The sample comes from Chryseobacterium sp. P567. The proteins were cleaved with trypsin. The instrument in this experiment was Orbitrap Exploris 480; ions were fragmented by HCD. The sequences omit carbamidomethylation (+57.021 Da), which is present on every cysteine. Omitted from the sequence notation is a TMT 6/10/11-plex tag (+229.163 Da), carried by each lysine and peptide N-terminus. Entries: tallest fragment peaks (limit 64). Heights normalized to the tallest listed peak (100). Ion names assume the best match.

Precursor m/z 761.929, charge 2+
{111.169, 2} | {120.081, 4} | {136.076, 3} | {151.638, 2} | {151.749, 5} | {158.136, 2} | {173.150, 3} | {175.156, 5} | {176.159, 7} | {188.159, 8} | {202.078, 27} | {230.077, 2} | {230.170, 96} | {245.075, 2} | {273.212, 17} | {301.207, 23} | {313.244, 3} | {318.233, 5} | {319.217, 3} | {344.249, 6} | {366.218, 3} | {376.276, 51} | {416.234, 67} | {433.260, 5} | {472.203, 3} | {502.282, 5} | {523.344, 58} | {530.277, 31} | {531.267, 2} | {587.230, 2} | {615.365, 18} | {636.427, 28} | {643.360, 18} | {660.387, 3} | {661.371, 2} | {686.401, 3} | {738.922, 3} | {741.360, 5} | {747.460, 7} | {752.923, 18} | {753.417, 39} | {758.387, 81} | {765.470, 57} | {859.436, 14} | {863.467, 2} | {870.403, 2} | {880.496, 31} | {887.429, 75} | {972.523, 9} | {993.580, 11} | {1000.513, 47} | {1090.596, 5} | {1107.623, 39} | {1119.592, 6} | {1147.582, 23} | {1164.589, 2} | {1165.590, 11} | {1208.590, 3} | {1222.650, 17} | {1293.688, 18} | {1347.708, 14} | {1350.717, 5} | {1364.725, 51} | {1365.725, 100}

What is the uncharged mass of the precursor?
With 1.00728 as the proton mass, (m/z − 1.00728) × 2 = 1521.843 Da.

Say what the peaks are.
376.276 (y1) | 523.344 (y2) | 636.427 (y3) | 765.470 (y4) | 880.496 (y5) | 993.580 (y6) | 1107.623 (y7) | 1222.650 (y8) | 301.207 (b1) | 416.234 (b2) | 530.277 (b3) | 643.360 (b4) | 758.387 (b5) | 887.429 (b6) | 1000.513 (b7) | 1147.582 (b8) | 747.460 (y4-H2O) | 863.467 (y5-NH3) | 1090.596 (y7-NH3) | 741.360 (b5-NH3) | 870.403 (b6-NH3) | 273.212 (a1) | 502.282 (a3) | 615.365 (a4) | 859.436 (a6) | 972.523 (a7) | 1119.592 (a8) | 752.923 (prec-H2O++) | 753.417 (prec-NH3++) | 230.077 (int(DN)) | 245.075 (int(DE)) | 472.203 (int(NLDE)) | 120.081 (imm F) | 230.170 (whole tag)

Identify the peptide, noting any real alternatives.
ADNLDEIFK (99%)

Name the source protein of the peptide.
FAD-binding oxidoreductase (EU348_16810, A0A411DQV4, Chryseobacterium indologenes), residues 193 to 201.